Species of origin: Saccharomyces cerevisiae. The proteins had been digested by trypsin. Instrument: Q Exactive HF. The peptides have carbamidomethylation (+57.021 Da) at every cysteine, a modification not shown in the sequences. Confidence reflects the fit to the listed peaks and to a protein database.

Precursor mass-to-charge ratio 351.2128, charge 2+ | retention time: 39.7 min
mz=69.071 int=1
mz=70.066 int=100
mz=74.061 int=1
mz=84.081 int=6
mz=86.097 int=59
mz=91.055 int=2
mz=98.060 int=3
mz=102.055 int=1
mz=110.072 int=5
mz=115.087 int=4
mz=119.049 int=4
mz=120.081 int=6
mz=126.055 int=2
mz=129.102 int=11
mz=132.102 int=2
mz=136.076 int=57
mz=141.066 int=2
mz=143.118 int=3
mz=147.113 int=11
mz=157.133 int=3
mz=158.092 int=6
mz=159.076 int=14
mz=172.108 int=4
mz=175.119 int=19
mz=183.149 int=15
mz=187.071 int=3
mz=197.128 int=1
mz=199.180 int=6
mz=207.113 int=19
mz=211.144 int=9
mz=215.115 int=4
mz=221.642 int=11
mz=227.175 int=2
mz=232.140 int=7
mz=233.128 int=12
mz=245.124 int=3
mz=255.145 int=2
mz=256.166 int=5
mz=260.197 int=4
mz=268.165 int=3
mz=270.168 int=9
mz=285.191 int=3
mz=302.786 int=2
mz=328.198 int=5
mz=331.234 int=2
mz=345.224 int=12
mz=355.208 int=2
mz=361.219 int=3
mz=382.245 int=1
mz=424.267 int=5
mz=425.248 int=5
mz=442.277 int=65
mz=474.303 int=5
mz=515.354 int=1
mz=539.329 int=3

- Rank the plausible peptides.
  DAALALK
Estimated probability: 85%

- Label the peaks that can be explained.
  [(84.081, "imm. K-NH3"), (86.097, "imm. L/I"), (129.102, "y1-H2O"), (147.113, "y1"), (159.076, "a2"), (187.071, "b2"), (260.197, "y2"), (331.234, "y3"), (515.354, "y5")]